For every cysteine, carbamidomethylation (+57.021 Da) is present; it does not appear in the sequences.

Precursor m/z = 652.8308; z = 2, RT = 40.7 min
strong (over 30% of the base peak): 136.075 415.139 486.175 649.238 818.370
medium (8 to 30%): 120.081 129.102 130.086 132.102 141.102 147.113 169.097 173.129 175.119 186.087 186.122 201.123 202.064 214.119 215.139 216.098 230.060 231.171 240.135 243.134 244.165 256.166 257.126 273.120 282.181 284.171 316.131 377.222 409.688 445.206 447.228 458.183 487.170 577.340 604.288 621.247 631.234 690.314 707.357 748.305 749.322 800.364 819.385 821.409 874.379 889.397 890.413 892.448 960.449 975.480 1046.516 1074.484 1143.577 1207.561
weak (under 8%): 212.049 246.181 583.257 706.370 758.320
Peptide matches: {"ISVM(ox)GGEQAANVL": "confident"}
Modifications: oxidation on M4
Error: +2.2 ppm
Intensity explained: 18%
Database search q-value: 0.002
Protein: Propionyl CoA carboxylase beta subunit (lpg1827, Q5ZUH1)
Protein positions: 442-454
Measured neutral mass: 1303.647 Da
Peptide ends: one end was not made by the enzyme
Residues the ladder does not order: I1-S2, V3-M4, G5-E7
Labelled peaks: 132.10 y1, 173.13 a2, 201.12 b2, 231.17 y2, 282.18 b3-H2O, 447.23 b4, 690.31 b7, 800.36 b8-H2O, 818.37 b8, 889.40 b9, 960.45 b10, 1074.48 b11

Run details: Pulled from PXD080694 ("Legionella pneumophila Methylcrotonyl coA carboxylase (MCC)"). Species in the dataset: Legionella pneumophila subsp. pneumophila and Legionella pneumophila subsp. pneumophila str. Philadelphia 1. Sample details: strain: Philadelphia 1 (ATCC 33152); extract: StrepXT affinity purification, SDS-PAGE gel band. Cleaved with trypsin. The data come from Orbitrap Exploris 240.